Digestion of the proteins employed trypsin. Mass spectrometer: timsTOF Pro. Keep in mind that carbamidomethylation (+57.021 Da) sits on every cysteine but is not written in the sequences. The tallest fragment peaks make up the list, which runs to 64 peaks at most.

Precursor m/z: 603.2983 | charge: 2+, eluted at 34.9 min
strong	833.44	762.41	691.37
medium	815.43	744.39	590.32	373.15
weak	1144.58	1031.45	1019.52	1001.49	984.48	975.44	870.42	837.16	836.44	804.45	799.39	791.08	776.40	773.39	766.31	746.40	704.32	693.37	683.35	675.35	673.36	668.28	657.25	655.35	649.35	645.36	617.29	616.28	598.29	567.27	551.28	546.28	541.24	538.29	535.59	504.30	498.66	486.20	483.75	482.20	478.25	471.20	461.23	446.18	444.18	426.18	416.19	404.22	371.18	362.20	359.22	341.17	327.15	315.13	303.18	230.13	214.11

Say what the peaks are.
303.18  y2
404.22  y3
590.32  y5
691.37  y6
762.41  y7
833.44  y8
1019.52  y9
373.15  b3
444.18  b4
673.36  y6-H2O
744.39  y7-H2O
815.43  y8-H2O
426.18  b4-H2O
416.19  a4

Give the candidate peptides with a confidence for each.
1. DAWAATSVTQR: 99%